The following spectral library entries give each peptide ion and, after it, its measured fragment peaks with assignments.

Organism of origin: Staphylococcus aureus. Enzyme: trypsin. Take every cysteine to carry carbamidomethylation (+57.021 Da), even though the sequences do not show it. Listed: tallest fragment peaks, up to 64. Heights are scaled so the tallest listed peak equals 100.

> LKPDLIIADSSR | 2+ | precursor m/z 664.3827
• 101.071[14%]
• 104.053[2%]
• 112.051[2%]
• 120.081[3%]
• 129.102[100%]
• 130.087[2%]
• 136.062[3%]
• 136.076[3%]
• 143.118[2%]
• 145.097[3%]
• 147.113[3%]
• 157.134[11%]
• 173.093[3%]
• 173.128[7%]
• 175.119[6%] <y1>
• 178.053[2%]
• 185.092[2%]
• 185.128[5%]
• 186.124[4%]
• 197.165[2%]
• 198.087[2%]
• 201.123[5%]
• 210.025[4%]
• 212.022[2%]
• 213.087[12%]
• 216.098[3%]
• 225.159[2%] <b2-NH3>
• 242.150[3%]
• 242.186[11%] <b2>
• 269.124[2%]
• 287.135[2%]
• 313.187[3%]
• 326.171[18%] <int PDL>
• 349.183[10%] <y3>
• 382.208[3%]
• 400.218[2%]
• 411.262[5%]
• 439.255[9%] <int PDLI>
• 453.243[2%]
• 460.284[5%]
• 464.209[3%] <y4>
• 535.250[11%] <y5>
• 543.794[14%] <y10++>
• 552.340[2%] <int PDLII>
• 559.361[6%]
• 563.815[8%]
• 607.845[6%] <y11++>
• 648.331[25%] <y6>
• 652.415[6%]
• 688.400[11%]
• 689.415[2%]
• 761.414[12%] <y7>
• 801.484[4%]
• 822.526[2%]
• 858.504[19%]
• 860.440[3%]
• 874.497[13%] <y8>
• 896.922[5%]
• 929.543[11%]
• 989.526[6%] <y9>
• 1016.577[20%]
• 1086.578[67%] <y10>
• 1127.610[2%]
• 1144.622[5%]
Confidence: secure, 99%

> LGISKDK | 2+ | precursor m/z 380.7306
• 60.045[3%] <immonium S>
• 68.230[4%]
• 68.234[1%]
• 69.071[1%]
• 70.066[3%]
• 72.081[2%]
• 74.061[2%]
• 84.081[9%] <immonium K-NH3>
• 86.097[100%] <immonium L/I>
• 101.071[1%]
• 101.108[1%] <immonium K>
• 129.102[26%] <y1-H2O>
• 130.087[3%] <y1-NH3>
• 136.076[1%]
• 143.118[6%] <a2>
• 147.113[5%] <y1>
• 171.113[7%] <b2>
• 173.129[6%]
• 175.119[6%]
• 187.144[17%]
• 198.124[1%] <int SK-H2O>
• 199.181[11%]
• 209.092[1%]
• 215.140[2%]
• 216.134[7%] <int SK>
• 226.118[2%]
• 227.175[2%]
• 244.130[2%] <y2-H2O>
• 253.988[3%]
• 262.140[4%] <y2>
• 265.158[1%]
• 273.672[2%]
• 295.680[2%] <y5++>
• 303.214[4%]
• 316.690[2%]
• 322.714[2%]
• 324.190[6%] <y6++>
• 330.214[4%]
• 331.161[2%] <int SKD>
• 358.725[1%]
• 363.215[1%]
• 371.224[2%]
• 372.225[3%] <y3-H2O>
• 390.235[2%] <y3>
• 402.285[2%]
• 404.226[4%]
• 418.241[3%]
• 432.257[2%]
• 445.252[1%]
• 477.267[10%] <y4>
• 501.269[2%]
• 516.330[3%]
• 533.268[12%]
• 545.346[3%]
• 546.337[9%]
• 560.284[2%]
• 590.351[4%] <y5>
• 646.352[3%]
• 647.372[13%] <y6>
Confidence: secure, 99%